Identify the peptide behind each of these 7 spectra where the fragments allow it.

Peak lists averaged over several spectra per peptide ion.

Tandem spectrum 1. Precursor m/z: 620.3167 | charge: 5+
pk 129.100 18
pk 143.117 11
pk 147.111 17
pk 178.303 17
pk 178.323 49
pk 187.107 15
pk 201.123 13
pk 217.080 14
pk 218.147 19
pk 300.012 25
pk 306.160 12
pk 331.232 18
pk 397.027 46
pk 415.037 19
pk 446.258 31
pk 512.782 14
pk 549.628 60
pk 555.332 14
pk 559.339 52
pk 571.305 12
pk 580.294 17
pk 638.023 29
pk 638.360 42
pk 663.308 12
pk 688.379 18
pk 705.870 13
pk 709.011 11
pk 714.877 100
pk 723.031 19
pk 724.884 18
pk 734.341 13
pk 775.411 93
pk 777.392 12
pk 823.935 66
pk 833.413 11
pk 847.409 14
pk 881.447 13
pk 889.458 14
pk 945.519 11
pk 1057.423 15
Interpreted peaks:
m/z 147.111: y1
m/z 218.147: y2
m/z 331.232: y3
m/z 446.258: y4
m/z 559.339: y5
m/z 688.379: y6
m/z 775.411: y7
m/z 945.519: y9
m/z 638.023: y17 3+
m/z 129.100: y1-H2O
m/z 201.123: y2-NH3
m/z 143.117: a2
m/z 638.360: y17 3+ iso1
Top hit: VAHEC(gsh)ILDIRPLKEETGISELDIAK
Confidence: 90%
Order not fixed by the main ion series: V1-D8, I9-T16, G17-I18

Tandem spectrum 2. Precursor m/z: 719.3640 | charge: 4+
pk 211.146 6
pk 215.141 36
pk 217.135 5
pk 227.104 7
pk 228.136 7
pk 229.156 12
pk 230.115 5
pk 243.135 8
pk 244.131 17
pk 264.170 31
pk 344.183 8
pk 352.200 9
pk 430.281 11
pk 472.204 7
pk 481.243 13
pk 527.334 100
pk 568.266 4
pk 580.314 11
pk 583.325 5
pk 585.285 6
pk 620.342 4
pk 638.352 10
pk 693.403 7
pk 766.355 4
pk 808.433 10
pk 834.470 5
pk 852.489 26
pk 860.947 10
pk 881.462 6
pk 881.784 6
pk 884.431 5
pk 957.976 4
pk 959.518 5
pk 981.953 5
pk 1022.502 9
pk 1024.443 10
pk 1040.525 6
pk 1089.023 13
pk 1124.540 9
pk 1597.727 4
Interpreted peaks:
m/z 430.281: y4
m/z 527.334: y5
m/z 264.170: y5 2+
m/z 215.141: b2
m/z 352.200: b3
m/z 481.243: b4
m/z 580.314: b5
m/z 693.403: b6
m/z 808.433: b7
m/z 1040.525: b9
m/z 1022.502: b9-H2O
m/z 243.135: int IE
m/z 344.183: int TIE
Top hit: TIHEVLDMTIEEAR(cit)EFFDAVPALAR
Confidence: 60%
Could also be: TIHEVLDMTIEEAREFFDAVPALAR(cit) 25%

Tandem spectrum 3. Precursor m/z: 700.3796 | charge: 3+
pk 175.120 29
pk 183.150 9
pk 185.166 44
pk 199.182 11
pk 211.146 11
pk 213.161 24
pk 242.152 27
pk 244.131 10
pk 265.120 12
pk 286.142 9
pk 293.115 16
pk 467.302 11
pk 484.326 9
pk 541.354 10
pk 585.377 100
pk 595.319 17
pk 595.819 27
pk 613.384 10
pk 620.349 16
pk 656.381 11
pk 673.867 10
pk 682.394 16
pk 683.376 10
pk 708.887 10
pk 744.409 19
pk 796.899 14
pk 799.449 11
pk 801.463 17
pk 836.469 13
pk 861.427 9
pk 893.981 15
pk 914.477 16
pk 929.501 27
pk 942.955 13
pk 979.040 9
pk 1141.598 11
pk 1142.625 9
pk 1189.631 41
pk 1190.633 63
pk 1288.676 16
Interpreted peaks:
m/z 175.120: y1
m/z 613.384: y5
m/z 799.449: y7
m/z 914.477: y8
m/z 1141.598: y10
m/z 1288.676: y11
m/z 708.887: y12 2+
m/z 744.409: y13 2+
m/z 836.469: y15 2+
m/z 893.981: y16 2+
m/z 929.501: y17 2+
m/z 979.040: y18 2+
m/z 242.152: b2
m/z 683.376: b7
m/z 286.142: int VAD
Top hit: (carb)-VVADAIAKFNIDADKVNPR
Confidence: 99%
Order not fixed by the main ion series: A5-I6, N10-I11, A13-D14, K15-P18

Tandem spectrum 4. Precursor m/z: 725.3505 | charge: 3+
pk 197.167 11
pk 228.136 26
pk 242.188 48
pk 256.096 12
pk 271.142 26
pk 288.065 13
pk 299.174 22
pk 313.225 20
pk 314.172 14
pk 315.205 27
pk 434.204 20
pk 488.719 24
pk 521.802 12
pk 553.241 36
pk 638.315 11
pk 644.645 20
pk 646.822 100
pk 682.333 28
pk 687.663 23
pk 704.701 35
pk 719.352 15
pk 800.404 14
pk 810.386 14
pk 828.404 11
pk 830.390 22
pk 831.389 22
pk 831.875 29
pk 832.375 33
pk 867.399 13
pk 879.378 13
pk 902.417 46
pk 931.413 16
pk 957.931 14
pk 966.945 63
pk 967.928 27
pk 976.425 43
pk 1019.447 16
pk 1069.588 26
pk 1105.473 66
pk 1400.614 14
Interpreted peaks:
m/z 315.205: y3
m/z 1105.473: y8
m/z 553.241: y8 2+
m/z 1400.614: y11
m/z 831.875: y13 2+
m/z 931.413: y15 2+
m/z 966.945: y16 2+
m/z 687.663: y17 3+
m/z 242.188: b2
m/z 313.225: b3
m/z 1069.588: b10
m/z 957.931: y16-H2O 2+
m/z 719.352: parent-H2O 3+
m/z 271.142: int AAQ
m/z 434.204: int AAQY
m/z 832.375: y13 2+ iso1
Top hit: IKAAQYVASHPGEVC(gsh)PAK
Confidence: 90%
Order not fixed by the main ion series: A4-Q5, Y6-V7, A8-H10, P11-C15, P16-K18

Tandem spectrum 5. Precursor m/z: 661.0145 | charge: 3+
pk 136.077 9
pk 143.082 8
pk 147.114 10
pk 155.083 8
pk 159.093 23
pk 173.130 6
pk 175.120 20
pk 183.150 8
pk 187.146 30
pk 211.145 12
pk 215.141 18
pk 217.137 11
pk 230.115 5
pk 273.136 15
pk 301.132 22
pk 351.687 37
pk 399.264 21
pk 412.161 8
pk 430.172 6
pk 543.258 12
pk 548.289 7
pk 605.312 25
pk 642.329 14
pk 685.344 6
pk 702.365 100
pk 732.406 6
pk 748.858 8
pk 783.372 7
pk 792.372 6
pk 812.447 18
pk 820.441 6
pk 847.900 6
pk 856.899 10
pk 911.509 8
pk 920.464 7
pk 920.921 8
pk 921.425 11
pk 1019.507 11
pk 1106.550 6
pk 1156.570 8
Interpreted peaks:
m/z 147.114: y1
m/z 812.447: y6
m/z 911.509: y7
m/z 143.082: b1
m/z 159.093: immonium W
Top hit: (carb)-VAEKIDGQWVTHQWLK
Confidence: 80%
Could also be: VAEK(carb)IDGQWVTHQWLK 5%

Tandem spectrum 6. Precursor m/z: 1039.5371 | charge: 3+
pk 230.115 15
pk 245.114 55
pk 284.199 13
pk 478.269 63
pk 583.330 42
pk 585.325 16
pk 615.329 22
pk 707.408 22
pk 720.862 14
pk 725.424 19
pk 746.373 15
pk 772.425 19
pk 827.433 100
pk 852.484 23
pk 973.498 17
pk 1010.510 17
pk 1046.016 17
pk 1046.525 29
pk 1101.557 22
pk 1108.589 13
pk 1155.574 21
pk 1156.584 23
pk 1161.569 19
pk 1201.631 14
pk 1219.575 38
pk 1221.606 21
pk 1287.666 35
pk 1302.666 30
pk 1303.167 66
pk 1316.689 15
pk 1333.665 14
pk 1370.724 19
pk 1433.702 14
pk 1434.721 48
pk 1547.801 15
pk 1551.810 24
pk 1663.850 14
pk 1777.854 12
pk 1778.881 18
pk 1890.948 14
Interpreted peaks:
m/z 772.425: y7
m/z 1219.575: y11
m/z 1433.702: y13
m/z 1201.631: b22 2+
m/z 1155.574: y11-CH4SO
m/z 720.862: b13-NH3 2+
m/z 1370.724: b25-H2O 2+
m/z 1156.584: y11-CH4SO iso1
Top hit: MNLTELKNTPVSELITLGENM(ox)GLENLAR
Confidence: 60%

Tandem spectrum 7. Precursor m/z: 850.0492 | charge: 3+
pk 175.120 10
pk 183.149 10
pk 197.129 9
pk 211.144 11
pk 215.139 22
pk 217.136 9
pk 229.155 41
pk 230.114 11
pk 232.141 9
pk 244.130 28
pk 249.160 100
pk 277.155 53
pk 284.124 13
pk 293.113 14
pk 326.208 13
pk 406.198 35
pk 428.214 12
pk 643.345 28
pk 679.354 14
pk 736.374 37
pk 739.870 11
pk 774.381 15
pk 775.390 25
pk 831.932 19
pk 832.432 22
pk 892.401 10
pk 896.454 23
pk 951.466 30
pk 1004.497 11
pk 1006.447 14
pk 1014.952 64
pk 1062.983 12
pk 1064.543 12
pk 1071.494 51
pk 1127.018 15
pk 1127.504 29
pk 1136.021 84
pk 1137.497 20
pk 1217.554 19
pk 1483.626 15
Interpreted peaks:
m/z 175.120: y1
m/z 232.141: y2
m/z 679.354: y6
m/z 736.374: y7
m/z 951.466: y9
m/z 1064.543: y10
m/z 277.155: b2
m/z 406.198: b3
m/z 249.160: a2
Top hit: LYELC(gsh)EIGEELTNGGYNIGR
Confidence: 90%
Order not fixed by the main ion series: L1-Y2, L4-E10, T12-N13, G15-I18

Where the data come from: The sample derives from Escherichia coli. Fragmented using HCD.